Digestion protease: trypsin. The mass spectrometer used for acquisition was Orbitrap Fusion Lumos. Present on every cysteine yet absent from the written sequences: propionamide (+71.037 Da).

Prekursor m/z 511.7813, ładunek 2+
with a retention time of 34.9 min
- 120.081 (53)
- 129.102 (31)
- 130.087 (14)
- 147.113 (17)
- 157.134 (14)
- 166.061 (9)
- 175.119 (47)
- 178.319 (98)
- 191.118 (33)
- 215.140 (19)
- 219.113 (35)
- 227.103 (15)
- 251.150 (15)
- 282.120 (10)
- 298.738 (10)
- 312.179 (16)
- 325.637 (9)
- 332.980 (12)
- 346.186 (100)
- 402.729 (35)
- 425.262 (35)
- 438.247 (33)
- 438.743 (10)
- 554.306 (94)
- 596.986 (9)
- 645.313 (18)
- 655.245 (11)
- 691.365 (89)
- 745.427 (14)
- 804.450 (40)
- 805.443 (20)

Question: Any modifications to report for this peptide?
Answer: Nope.

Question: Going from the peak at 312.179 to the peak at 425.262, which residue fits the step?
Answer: The separation is 113.083, consistent with leucine or isoleucine (L/I) at residue mass 113.084.

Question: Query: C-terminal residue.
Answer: It is arginine (R).

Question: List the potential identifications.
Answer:
1) FALHELHR 0.99

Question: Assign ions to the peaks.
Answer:
346.186 y5(2+)
554.306 y4
691.365 y5
120.081 F immonium
175.119 y1
804.450 y6
402.729 y6(2+)
425.262 y3
219.113 b2
191.118 a2
438.247 y7(2+)
312.179 y2
251.150 int LH

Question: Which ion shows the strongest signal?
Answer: Peak at m/z 346.186, assigned y5(2+): the last 5 residues (HELHR), charge 2+.

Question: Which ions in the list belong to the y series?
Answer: y1, y2, y3, y4, y5, y6 and y7.